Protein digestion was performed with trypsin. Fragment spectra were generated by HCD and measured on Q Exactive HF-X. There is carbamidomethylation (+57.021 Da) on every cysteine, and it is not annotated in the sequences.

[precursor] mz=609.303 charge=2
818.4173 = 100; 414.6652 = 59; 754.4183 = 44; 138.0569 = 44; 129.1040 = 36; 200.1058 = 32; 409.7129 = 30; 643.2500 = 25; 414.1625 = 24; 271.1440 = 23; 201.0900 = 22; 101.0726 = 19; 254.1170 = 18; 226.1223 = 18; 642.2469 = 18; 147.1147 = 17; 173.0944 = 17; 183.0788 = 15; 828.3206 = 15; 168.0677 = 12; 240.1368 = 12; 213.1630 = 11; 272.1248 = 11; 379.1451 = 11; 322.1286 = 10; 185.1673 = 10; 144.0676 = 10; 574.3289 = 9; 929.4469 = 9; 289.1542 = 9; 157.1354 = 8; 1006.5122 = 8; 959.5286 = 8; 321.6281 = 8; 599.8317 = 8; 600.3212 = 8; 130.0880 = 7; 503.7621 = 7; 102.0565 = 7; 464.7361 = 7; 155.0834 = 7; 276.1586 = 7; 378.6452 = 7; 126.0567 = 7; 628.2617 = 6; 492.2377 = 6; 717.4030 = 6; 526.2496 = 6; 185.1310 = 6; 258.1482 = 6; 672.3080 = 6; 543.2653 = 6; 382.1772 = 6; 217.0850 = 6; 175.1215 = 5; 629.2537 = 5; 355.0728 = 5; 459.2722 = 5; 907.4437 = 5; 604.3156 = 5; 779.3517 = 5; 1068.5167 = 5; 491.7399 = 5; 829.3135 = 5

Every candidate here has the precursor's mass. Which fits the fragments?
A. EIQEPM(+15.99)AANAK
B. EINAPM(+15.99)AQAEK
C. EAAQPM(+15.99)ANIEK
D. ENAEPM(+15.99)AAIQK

Chosen: C (EAAQPM(+15.99)ANIEK). A count of matched b and y ions gives 1 for A, 3 for B, 7 for C and 1 for D.

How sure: secure
Annotation: imm Q 101.0726, a1 102.0565, y1-H2O 129.1040, y1-NH3 130.0880, y1 147.1147, a2 173.0944, b2-H2O 183.0788, b2 201.0900, b3-H2O 254.1170, y2-H2O 258.1482, internal AAQ 271.1440, b3 272.1248, y2 276.1586, b4-H2O 382.1772, y7^2 409.7129, y8-H2O^2 464.7361, internal PM(+15.99)ANI 543.2653, y5 574.3289, internal PM(+15.99)ANIE 672.3080, y7-CH4SO 754.4183, y7 818.4173, y8-NH3 929.4469